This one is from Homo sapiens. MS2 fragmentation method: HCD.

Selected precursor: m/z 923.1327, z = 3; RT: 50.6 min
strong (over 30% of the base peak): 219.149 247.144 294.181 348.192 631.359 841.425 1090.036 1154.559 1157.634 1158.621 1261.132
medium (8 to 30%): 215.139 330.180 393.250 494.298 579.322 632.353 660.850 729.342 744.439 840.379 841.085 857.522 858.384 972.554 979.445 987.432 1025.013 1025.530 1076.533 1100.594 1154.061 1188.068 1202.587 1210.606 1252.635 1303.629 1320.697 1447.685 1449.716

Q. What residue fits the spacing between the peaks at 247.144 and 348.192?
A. The gap comes to 101.048. The residue that fits is threonine (T), residue mass 101.048.

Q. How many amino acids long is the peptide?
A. Number of residues: 24.

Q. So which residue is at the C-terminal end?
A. Lysine, symbol K.

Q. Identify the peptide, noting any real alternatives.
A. FVTLEEGKGDLEEYGQDLLHTVFK (secure, 99%)

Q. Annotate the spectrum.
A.
294.181: y2
393.250: y3
494.298: y4
631.359: y5
744.439: y6
857.522: y7
972.554: y8
1100.594: y9
1157.634: y10
579.322: y10^2
1320.697: y11
660.850: y11^2
1449.716: y12
1025.013: y18^2
1154.061: y20^2
1210.606: y21^2
1261.132: y22^2
841.085: y22^3
247.144: b2
348.192: b3
1076.533: b10
1447.685: b13
1188.068: b21^2
330.180: b3-H2O
219.149: a2
215.139: internal-TL
841.425: y22^3 M+1
1154.559: y20^2 M+1